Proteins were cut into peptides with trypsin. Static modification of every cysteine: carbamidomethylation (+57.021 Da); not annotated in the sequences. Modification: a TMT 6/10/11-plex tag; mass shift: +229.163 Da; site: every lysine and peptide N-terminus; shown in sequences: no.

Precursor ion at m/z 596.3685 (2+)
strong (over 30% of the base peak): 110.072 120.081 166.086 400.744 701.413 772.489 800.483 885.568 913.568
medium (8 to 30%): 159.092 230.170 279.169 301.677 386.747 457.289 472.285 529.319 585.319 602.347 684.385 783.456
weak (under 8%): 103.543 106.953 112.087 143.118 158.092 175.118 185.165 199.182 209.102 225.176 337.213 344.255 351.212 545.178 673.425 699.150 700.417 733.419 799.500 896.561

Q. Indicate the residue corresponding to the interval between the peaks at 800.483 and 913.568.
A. The interval measures 113.085 and matches leucine or isoleucine (L/I), residue mass 113.084.

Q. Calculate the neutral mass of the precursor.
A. It comes to 1190.722 Da, via (m/z − 1.00728) × 2.

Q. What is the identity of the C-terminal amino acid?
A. F = phenylalanine.

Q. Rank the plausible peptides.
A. RSEVVILF - 0.98

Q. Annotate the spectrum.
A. R-NH3 immonium at 112.087, F immonium at 120.081, y1 at 166.086, tag ion at 230.170, y2 at 279.169, b4²⁺ at 351.212, b5²⁺ at 400.744, b6²⁺ at 457.289, b3-NH3 at 585.319, b3 at 602.347, b4-NH3 at 684.385, b4 at 701.413, a5 at 772.489, b5-NH3 at 783.456, b5 at 800.483, a6 at 885.568, b6 at 913.568

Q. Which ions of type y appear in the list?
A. y1 and y2.

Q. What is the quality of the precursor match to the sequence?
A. Calculated m/z: 596.3686; error: -0.1 ppm.

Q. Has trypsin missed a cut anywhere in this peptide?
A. Yes: after R1 (1 in all).

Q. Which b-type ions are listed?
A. b3, b4, b5 and b6.